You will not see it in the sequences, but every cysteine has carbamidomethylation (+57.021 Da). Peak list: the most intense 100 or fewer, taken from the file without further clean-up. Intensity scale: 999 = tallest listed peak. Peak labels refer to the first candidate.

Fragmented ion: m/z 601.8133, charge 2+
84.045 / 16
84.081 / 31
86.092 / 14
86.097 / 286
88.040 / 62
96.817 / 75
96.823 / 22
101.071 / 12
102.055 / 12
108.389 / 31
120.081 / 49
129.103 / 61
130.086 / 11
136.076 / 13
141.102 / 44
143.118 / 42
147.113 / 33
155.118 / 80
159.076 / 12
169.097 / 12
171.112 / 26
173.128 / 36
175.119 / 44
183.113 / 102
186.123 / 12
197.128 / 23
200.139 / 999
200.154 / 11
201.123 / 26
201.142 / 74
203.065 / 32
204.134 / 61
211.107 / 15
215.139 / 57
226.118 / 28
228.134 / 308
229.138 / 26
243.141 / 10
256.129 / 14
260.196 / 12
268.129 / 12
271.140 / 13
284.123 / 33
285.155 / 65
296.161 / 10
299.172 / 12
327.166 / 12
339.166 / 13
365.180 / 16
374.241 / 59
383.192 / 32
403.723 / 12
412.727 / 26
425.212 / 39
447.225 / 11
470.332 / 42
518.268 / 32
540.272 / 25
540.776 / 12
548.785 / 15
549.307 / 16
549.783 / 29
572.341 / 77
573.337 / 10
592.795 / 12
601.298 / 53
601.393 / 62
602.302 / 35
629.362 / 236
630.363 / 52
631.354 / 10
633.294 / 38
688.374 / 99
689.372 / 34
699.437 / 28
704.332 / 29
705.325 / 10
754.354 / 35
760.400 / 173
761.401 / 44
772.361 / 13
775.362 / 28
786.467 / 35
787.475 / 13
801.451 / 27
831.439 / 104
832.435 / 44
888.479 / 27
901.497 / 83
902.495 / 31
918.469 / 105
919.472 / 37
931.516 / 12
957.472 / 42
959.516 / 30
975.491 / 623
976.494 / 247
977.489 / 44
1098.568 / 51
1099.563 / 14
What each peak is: 147.113 -> y1, 204.134 -> y2, 374.241 -> y4, 572.341 -> y6, 629.362 -> y7, 760.400 -> y8, 831.439 -> y9, 918.469 -> y10, 975.491 -> y11, 228.134 -> b2, 285.155 -> b3, 129.103 -> y1-H2O, 130.086 -> y1-NH3, 186.123 -> y2-H2O, 957.472 -> y11-H2O, 211.107 -> b2-NH3, 268.129 -> b3-NH3, 425.212 -> b5-H2O, 200.139 -> a2, 143.118 -> internal IG-CO, 159.076 -> internal SA, 171.112 -> internal IG, 256.129 -> internal GPT, 84.081 -> imm K-NH3, 86.097 -> imm L/I, 201.142 -> a2 isotope, 229.138 -> b2 isotope, 630.363 -> y7 isotope, 761.401 -> y8 isotope, 832.435 -> y9 isotope, 919.472 -> y10 isotope, 976.494 -> y11 isotope, 977.489 -> y11 2nd isotope
Rank 1: NIGSAMGPTGLGK - 99%
Mods: none | Elemental formula: C50H87N15O17S | Monoisotopic mass: 1201.6125 Da | Matched intensity: 67% | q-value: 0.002 | Order taken from the database: N1-I2, P8-T9, G10-L11

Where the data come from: Experimental condition: organism: Synechococcus; treatment: cyanophage infection. Enzymatic digestion was performed using trypsin. The peptide ions were fragmented by HCD; the mass spectrometer was Q Exactive.